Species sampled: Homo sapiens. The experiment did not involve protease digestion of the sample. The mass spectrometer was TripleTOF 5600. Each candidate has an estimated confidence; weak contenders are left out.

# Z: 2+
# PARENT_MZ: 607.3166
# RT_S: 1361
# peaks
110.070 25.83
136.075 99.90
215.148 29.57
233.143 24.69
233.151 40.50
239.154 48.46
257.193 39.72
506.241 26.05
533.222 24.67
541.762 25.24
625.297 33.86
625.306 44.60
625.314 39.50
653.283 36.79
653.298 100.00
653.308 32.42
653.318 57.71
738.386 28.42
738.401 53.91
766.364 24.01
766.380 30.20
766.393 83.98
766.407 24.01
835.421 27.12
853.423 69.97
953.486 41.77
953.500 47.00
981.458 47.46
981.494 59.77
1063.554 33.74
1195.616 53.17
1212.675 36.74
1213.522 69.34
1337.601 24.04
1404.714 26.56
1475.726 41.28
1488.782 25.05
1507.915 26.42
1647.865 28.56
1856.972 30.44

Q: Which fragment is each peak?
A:
y2	233.151
b4	506.241
b5	653.308
b6	766.393
b7	853.423
b8	981.494
b9(2+)	541.762
b7-H2O	835.421
a5	625.314
a6	738.401
a8	953.486
Imm-Y	136.075

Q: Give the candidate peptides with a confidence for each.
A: REYGFISQTL (confidence 99%)

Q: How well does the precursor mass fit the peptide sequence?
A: Calculation gives m/z 607.3142, hence an error of +3.9 ppm.

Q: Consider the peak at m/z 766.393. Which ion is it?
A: The peak at m/z 766.393 is the ion b6, which here means the first 6 residues (REYGFI), charge 1+.